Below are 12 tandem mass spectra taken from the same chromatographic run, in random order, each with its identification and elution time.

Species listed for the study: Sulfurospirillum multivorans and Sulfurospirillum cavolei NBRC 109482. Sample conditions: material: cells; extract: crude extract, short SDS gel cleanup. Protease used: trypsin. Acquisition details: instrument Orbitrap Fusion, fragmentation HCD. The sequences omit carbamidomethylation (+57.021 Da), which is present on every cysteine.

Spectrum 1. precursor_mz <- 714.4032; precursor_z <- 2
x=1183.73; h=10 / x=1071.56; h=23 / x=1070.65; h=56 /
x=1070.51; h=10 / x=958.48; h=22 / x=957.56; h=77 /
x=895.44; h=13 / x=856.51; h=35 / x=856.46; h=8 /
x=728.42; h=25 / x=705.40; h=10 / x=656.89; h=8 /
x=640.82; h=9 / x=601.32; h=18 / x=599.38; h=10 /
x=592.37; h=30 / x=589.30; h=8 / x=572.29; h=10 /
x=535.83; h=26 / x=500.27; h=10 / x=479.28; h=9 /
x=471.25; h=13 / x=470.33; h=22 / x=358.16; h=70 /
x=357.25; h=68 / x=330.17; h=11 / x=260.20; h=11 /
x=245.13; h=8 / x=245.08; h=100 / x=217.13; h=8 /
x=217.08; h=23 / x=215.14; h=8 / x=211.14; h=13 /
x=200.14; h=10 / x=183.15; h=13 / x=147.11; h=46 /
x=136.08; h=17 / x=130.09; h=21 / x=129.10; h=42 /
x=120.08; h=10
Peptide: DEILTKEELPLK, 99%
Annotated peaks: 129.10 is y1-H2O, 130.09 is y1-NH3, 147.11 is y1, 183.15 is internal LP-CO, 211.14 is internal LP, 215.14 is internal LT, 217.08 is a2, 245.08 is b2, 260.20 is y2, 330.17 is a3, 357.25 is y3, 358.16 is b3, 470.33 is y4, 471.25 is b4, 479.28 is y8++, 500.27 is internal KEEL, 535.83 is y9++, 572.29 is b5, 592.37 is y10++, 599.38 is y5, 656.89 is y11++, 705.40 is parent-H2O++, 728.42 is y6, 856.51 is y7, 957.56 is y8, 958.48 is b8, 1070.65 is y9, 1071.56 is b9, 1183.73 is y10
Recorded at 46.6 min

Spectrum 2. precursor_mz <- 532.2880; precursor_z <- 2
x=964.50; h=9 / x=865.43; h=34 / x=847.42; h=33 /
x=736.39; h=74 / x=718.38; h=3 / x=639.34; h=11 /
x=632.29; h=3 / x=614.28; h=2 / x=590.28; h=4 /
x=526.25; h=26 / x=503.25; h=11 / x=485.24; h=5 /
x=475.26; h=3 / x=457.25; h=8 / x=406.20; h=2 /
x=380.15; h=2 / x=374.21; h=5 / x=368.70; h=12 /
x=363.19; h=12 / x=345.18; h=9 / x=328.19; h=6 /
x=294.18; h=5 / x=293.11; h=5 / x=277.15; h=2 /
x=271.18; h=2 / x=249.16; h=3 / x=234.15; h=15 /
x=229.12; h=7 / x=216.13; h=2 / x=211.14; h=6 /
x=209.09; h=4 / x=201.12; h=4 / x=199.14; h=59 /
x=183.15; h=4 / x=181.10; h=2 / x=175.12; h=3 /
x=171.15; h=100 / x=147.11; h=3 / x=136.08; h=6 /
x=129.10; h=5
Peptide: VVEPLYESK, 99%
Annotated peaks: 129.10 is y1-H2O, 136.08 is imm Y, 147.11 is y1, 171.15 is a2, 183.15 is internal PL-CO, 199.14 is b2, 201.12 is internal VE-CO, 211.14 is internal PL, 216.13 is y2-H2O, 229.12 is internal VE, 234.15 is y2, 249.16 is internal LY-CO, 277.15 is internal LY, 293.11 is internal YE, 328.19 is b3, 345.18 is y3-H2O, 363.19 is y3, 368.70 is y6++, 374.21 is internal PLY, 380.15 is internal YES, 406.20 is internal LYE, 503.25 is internal EPLY, 526.25 is y4, 590.28 is internal PLYES, 639.34 is y5, 718.38 is y6-H2O, 736.39 is y6, 847.42 is y7-H2O, 865.43 is y7, 964.50 is y8
Recorded at 30.7 min

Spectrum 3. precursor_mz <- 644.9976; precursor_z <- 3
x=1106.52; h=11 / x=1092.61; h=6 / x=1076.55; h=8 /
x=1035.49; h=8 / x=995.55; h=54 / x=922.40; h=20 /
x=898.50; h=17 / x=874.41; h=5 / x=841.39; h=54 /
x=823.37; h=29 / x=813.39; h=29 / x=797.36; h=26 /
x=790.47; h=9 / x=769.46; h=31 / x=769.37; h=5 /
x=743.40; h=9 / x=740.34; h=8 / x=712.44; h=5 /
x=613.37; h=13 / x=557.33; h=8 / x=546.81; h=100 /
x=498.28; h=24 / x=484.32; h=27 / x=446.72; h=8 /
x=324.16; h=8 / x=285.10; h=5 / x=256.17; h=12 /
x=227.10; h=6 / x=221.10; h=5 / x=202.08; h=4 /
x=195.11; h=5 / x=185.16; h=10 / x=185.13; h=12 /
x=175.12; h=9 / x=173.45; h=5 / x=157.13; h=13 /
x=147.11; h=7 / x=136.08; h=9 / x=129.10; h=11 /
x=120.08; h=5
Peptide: YRDFTGTPPEGVEPVIR, 99%
Annotated peaks: 120.08 is imm F, 136.08 is imm Y, 175.12 is y1, 195.11 is internal PP, 227.10 is internal PE, 324.16 is internal PPE, 484.32 is y4, 498.28 is y9++, 546.81 is y10++, 613.37 is y5, 712.44 is y6, 740.34 is b6, 769.46 is y7, 813.39 is a7, 823.37 is b7-H2O, 841.39 is b7, 898.50 is y8, 995.55 is y9, 1035.49 is b9, 1092.61 is y10
Recorded at 48.4 min

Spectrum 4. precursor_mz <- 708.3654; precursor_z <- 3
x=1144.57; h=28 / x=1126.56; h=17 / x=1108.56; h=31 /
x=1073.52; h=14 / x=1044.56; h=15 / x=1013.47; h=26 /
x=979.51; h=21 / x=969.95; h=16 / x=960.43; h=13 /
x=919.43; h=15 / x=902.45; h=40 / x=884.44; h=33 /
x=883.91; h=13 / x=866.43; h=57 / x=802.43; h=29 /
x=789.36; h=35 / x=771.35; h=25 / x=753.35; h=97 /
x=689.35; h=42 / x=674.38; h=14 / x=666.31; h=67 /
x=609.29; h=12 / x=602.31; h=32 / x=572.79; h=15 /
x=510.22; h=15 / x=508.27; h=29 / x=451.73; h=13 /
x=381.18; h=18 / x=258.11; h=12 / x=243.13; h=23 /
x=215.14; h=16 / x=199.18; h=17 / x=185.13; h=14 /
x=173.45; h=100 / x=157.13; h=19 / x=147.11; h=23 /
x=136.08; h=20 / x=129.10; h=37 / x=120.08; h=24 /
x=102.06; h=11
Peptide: QESITTELIEIISGVESM(+15.99)K, 99%
Annotated peaks: 102.06 is imm E, 129.10 is y1-H2O, 147.11 is y1, 215.14 is internal IT, 243.13 is internal EL, 258.11 is b2, 381.18 is y3, 510.22 is y4, 602.31 is y11-H2O++, 609.29 is y5, 666.31 is y6, 689.35 is y7-CH4SO, 753.35 is y7, 771.35 is b7-H2O, 789.36 is b7, 802.43 is y8-CH4SO, 866.43 is y8, 884.44 is b8-H2O, 902.45 is b8, 979.51 is y9, 1044.56 is y10-CH4SO, 1108.56 is y10, 1126.56 is b10-H2O, 1144.57 is b10
Recorded at 100.0 min

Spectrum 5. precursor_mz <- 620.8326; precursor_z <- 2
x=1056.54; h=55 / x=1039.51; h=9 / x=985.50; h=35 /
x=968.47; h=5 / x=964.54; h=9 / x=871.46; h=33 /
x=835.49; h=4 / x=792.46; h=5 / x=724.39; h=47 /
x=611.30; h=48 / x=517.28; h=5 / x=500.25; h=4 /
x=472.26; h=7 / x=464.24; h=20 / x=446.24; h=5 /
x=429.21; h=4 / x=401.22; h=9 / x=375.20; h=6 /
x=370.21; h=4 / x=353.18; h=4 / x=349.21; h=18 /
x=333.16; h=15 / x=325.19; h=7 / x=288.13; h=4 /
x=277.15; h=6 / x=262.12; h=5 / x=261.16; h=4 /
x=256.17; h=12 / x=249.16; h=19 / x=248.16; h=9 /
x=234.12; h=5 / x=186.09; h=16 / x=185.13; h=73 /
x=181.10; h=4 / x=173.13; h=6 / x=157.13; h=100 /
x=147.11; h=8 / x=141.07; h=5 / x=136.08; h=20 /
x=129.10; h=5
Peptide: ALANFLFDTTK, 99%
Annotated peaks: 129.10 is y1-H2O, 147.11 is y1, 157.13 is a2, 185.13 is b2, 186.09 is internal AN, 234.12 is internal NF-CO, 248.16 is y2, 256.17 is b3, 261.16 is internal FL, 262.12 is internal NF, 333.16 is internal ANF, 349.21 is y3, 353.18 is b4-NH3, 370.21 is b4, 375.20 is internal NFL, 446.24 is internal LANF, 464.24 is y4, 500.25 is b5-NH3, 517.28 is b5, 611.30 is y5, 724.39 is y6, 871.46 is y7, 968.47 is y8-NH3, 985.50 is y8, 1039.51 is y9-NH3, 1056.54 is y9
Recorded at 65.5 min

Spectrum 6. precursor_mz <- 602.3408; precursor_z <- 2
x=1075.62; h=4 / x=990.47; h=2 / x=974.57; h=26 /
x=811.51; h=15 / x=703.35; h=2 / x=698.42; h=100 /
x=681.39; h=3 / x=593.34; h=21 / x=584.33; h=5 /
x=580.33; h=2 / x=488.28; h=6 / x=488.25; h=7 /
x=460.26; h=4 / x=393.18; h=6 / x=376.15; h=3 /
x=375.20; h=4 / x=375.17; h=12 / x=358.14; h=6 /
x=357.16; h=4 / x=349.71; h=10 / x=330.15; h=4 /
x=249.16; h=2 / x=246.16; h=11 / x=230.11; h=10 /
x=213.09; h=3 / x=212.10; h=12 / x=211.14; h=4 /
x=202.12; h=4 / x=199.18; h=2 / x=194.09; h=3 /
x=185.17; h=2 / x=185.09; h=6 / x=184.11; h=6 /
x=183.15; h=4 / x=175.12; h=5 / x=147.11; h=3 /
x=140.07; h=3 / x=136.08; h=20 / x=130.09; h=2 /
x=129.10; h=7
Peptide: QTYLPLLEAR, 99%
Annotated peaks: 136.08 is imm Y, 175.12 is y1, 183.15 is internal LP-CO, 202.12 is a2, 211.14 is internal LP, 212.10 is b2-H2O, 213.09 is b2-NH3, 230.11 is b2, 246.16 is y2, 349.71 is y6++, 375.17 is b3-H2O, 375.20 is y3, 376.15 is b3-NH3, 393.18 is b3, 488.25 is b4-H2O, 488.28 is y4, 593.34 is parent-H2O++, 681.39 is y6-NH3, 698.42 is y6, 811.51 is y7, 974.57 is y8, 1075.62 is y9
Recorded at 58.1 min

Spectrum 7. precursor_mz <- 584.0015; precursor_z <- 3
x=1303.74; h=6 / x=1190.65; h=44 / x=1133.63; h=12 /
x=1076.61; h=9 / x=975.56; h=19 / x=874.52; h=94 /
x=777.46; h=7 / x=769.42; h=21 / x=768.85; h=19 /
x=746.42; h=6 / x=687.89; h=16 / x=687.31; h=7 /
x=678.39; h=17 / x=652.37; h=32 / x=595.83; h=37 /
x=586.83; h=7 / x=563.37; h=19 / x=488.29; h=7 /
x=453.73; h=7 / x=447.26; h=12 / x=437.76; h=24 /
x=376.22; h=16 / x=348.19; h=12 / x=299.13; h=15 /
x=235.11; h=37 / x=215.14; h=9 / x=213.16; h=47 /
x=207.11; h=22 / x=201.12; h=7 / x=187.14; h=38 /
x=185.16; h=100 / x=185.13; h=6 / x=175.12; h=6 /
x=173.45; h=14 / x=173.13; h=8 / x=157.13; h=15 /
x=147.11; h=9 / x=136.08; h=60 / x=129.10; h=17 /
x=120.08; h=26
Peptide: VIYAIGGTTPVDFLRK, 99%
Annotated peaks: 120.08 is imm F, 129.10 is y1-H2O, 136.08 is imm Y, 147.11 is y1, 157.13 is internal AI-CO, 185.13 is internal AI, 185.16 is a2, 207.11 is internal YA-CO, 213.16 is b2, 235.11 is internal YA, 348.19 is internal IYA, 376.22 is b3, 437.76 is y7++, 447.26 is b4, 488.29 is y8++, 563.37 is y4, 586.83 is y11-H2O++, 595.83 is y11++, 652.37 is y12++, 678.39 is y5, 687.89 is y13++, 769.42 is y14++, 777.46 is y6, 874.52 is y7, 975.56 is y8, 1076.61 is y9, 1133.63 is y10, 1190.65 is y11, 1303.74 is y12
Recorded at 62.0 min

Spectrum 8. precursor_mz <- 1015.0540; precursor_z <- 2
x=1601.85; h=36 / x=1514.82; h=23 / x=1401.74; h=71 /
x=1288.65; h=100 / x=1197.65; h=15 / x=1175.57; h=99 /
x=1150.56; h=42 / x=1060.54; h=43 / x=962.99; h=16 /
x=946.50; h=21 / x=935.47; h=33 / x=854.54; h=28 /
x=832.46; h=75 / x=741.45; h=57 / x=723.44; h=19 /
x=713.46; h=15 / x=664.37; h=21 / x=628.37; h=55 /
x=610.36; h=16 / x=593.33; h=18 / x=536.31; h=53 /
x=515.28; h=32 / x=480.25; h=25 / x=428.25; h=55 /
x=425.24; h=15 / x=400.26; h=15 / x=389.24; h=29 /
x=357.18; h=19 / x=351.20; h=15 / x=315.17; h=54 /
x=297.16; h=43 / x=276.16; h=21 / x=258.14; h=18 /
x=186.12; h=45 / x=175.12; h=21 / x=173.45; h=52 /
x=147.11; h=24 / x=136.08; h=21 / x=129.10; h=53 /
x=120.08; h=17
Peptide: GKEISLLIDNNPAQFLEK, 99%
Annotated peaks: 120.08 is imm F, 129.10 is y1-H2O, 147.11 is y1, 186.12 is b2, 258.14 is y2-H2O, 276.16 is y2, 297.16 is b3-H2O, 315.17 is b3, 389.24 is y3, 400.26 is a4, 428.25 is b4, 515.28 is b5, 536.31 is y4, 610.36 is b6-H2O, 628.37 is b6, 664.37 is y5, 713.46 is a7, 723.44 is b7-H2O, 741.45 is b7, 832.46 is y7, 854.54 is b8, 946.50 is y8, 1060.54 is y9, 1175.57 is y10, 1197.65 is b11, 1288.65 is y11, 1401.74 is y12, 1514.82 is y13, 1601.85 is y14
Recorded at 68.1 min

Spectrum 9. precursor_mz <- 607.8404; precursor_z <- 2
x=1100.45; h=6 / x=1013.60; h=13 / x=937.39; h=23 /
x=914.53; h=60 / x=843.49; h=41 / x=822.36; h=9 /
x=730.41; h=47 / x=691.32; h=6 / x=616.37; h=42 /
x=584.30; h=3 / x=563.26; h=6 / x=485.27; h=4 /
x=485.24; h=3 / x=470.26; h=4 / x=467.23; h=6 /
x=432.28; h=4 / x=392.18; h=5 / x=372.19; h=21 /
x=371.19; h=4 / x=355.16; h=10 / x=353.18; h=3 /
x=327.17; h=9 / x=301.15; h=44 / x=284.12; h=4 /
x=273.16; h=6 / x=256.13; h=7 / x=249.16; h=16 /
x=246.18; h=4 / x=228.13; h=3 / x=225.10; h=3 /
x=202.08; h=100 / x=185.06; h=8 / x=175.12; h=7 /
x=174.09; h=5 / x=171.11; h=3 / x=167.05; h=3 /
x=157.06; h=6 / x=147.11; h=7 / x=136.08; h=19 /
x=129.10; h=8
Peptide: SNVAINPSSVVK, 99%
Annotated peaks: 129.10 is y1-H2O, 147.11 is y1, 171.11 is internal VA, 174.09 is a2, 185.06 is b2-NH3, 202.08 is b2, 228.13 is internal IN, 246.18 is y2, 273.16 is a3, 284.12 is b3-NH3, 301.15 is b3, 355.16 is b4-NH3, 371.19 is internal PSSV, 372.19 is b4, 432.28 is y4, 470.26 is internal PSSVV, 485.27 is b5, 616.37 is y6, 730.41 is y7, 843.49 is y8, 914.53 is y9, 1013.60 is y10
Apparently also in the isolation window: LYDMQMQER/2 at m/z 607.27, with 175.12 is y1, 392.18 is b3, 563.26 is y4, 691.32 is y5, 822.36 is y6, 937.39 is y7, 1100.45 is y8
Recorded at 36.2 min

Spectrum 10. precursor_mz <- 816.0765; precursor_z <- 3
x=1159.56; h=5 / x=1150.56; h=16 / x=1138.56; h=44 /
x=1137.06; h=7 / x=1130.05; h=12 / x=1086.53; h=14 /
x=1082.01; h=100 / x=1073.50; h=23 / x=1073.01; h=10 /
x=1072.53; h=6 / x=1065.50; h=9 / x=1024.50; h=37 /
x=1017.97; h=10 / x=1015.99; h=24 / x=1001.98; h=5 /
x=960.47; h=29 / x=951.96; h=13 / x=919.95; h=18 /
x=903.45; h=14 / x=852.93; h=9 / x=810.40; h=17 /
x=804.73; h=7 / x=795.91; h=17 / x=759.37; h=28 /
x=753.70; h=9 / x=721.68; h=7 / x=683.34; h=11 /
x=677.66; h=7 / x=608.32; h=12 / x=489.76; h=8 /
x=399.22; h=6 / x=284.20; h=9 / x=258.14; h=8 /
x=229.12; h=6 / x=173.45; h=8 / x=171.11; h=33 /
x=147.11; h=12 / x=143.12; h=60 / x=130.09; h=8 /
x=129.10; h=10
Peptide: GLLDQNTNPTREEVRDWFQK, 99%
Annotated peaks: 129.10 is y1-H2O, 130.09 is y1-NH3, 143.12 is a2, 147.11 is y1, 171.11 is b2, 229.12 is internal LD, 258.14 is y2-NH3, 284.20 is b3, 399.22 is b4, 489.76 is y7++, 608.32 is y4, 721.68 is y17+++, 759.37 is y18+++, 795.91 is y12++, 810.40 is parent-NH3+++, 852.93 is y13++, 903.45 is y14++, 919.95 is b16++, 951.96 is y15-NH3++, 960.47 is y15++, 1015.99 is y16-NH3++, 1024.50 is y16++, 1073.01 is y17-H2O++, 1073.50 is y17-NH3++, 1082.01 is y17++, 1086.53 is b18++, 1130.05 is y18-NH3++, 1138.56 is y18++, 1150.56 is b19++
Recorded at 60.9 min

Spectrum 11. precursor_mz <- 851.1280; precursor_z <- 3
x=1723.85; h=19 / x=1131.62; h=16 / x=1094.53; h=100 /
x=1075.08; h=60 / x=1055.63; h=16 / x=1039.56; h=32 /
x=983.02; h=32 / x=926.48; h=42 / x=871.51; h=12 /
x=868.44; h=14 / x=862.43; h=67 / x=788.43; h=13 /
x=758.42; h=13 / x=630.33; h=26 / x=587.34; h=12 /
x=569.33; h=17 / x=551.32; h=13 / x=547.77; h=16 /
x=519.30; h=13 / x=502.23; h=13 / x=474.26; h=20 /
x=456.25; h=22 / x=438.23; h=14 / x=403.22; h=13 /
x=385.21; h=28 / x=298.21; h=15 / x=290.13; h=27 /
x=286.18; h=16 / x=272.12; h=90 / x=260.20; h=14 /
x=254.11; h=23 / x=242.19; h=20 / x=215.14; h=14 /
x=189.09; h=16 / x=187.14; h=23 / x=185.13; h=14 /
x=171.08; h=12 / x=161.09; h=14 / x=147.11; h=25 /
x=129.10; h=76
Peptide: STTIALLKPFQEKPEYWGMAIK, 99%
Annotated peaks: 129.10 is y1-H2O, 147.11 is y1, 161.09 is a2, 171.08 is b2-H2O, 185.13 is internal IA, 187.14 is internal TI-CO, 189.09 is b2, 215.14 is internal TI, 242.19 is y2-H2O, 260.20 is y2, 272.12 is b3-H2O, 286.18 is internal TIA, 290.13 is b3, 298.21 is internal IAL, 385.21 is b4-H2O, 403.22 is b4, 456.25 is b5-H2O, 474.26 is b5, 502.23 is internal PFQE, 519.30 is y5, 547.77 is y9++, 569.33 is b6-H2O, 587.34 is b6, 630.33 is internal PFQEK, 788.43 is y20+++, 862.43 is y14++, 868.44 is y7, 926.48 is y15++, 983.02 is y16++, 1039.56 is y17++, 1075.08 is y18++, 1094.53 is y9, 1131.62 is y19++, 1723.85 is y14
Recorded at 71.6 min

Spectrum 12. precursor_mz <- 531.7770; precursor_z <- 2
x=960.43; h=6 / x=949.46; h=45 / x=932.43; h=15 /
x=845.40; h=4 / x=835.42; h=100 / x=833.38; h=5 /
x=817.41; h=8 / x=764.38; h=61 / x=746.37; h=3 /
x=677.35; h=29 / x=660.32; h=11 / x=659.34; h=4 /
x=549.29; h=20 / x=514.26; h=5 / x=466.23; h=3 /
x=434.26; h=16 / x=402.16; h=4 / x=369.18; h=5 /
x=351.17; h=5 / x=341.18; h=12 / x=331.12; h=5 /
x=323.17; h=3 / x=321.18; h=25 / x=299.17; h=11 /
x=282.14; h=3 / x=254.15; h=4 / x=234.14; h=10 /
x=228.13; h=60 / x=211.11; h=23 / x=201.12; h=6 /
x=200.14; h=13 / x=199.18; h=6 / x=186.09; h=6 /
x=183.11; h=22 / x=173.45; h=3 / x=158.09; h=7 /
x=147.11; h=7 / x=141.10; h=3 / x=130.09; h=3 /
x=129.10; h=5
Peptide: LNASQDLSSK, 99%
Annotated peaks: 129.10 is y1-H2O, 130.09 is y1-NH3, 147.11 is y1, 158.09 is internal NA-CO, 183.11 is internal LS-H2O, 186.09 is internal NA, 200.14 is a2, 201.12 is internal LS, 211.11 is b2-NH3, 228.13 is b2, 234.14 is y2, 282.14 is b3-NH3, 299.17 is b3, 321.18 is y3, 331.12 is internal SQD, 369.18 is b4-NH3, 402.16 is internal ASQD, 434.26 is y4, 466.23 is y9-H2O++, 514.26 is b5, 549.29 is y5, 659.34 is y6-H2O, 660.32 is y6-NH3, 677.35 is y6, 746.37 is y7-H2O, 764.38 is y7, 817.41 is y8-H2O, 835.42 is y8, 932.43 is y9-NH3, 949.46 is y9
Recorded at 20.7 min